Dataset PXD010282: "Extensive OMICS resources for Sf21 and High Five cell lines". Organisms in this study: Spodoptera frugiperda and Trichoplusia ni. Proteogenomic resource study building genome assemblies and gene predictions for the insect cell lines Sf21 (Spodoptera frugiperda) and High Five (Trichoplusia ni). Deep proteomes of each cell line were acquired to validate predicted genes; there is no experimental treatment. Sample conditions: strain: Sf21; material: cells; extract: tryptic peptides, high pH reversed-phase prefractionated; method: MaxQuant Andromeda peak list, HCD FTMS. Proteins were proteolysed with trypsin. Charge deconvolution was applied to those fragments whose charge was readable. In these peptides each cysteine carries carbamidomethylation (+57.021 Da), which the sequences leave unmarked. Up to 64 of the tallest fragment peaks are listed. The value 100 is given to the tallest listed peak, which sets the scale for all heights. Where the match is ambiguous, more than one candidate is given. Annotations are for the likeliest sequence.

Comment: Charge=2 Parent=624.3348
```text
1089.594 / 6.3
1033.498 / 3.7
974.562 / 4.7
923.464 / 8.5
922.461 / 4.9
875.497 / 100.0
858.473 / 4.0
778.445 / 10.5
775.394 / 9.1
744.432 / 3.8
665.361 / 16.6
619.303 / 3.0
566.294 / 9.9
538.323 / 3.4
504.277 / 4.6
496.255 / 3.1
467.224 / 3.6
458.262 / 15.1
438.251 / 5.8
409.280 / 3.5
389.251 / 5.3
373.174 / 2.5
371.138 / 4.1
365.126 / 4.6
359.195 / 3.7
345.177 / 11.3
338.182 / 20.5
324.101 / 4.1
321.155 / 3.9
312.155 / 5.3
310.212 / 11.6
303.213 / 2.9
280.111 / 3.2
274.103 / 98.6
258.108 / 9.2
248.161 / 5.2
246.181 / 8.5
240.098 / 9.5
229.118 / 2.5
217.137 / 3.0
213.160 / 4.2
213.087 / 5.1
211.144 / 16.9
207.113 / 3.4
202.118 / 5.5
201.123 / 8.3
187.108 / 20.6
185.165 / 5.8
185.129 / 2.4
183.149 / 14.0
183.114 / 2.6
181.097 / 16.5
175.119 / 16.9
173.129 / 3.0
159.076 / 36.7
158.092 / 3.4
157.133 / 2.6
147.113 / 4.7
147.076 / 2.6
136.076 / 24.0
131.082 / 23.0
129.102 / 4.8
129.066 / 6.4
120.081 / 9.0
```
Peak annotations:
y1 +R 175.119
y2 +Y 338.182
y3 +E 467.224
y4 +V 566.294
y5 +V 665.361
y6 +L 778.445
y7 +P 875.497
y7++ 438.251
y8 +V 974.562
y9 +D 1089.594
b2 +SA 159.076
b3 +D 274.103
b4 +V 373.174
y1-NH3 158.092
y2-NH3 321.155
y7-NH3 858.473
a2 131.082
a4 345.177
int(PL-CO) 183.149
int(LV-CO) 185.165
int(VE-CO) 201.123
int(PL) 211.144
int(LV) 213.160
int(VE) 229.118
int(VPL) 310.212
int(DVP) 312.155
int(VPLV) 409.280
int(PLVVE) 538.323
immonium Y 136.076
Hits:
1. SADVPLVVEYR (confidence 99%)
PTMs: none
Calculated monoisotopic mass: 1246.6558 Da
Explained intensity: 70%
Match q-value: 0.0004
Measured neutral mass: 1246.655 Da
Residues the ladder does not order: S1-A2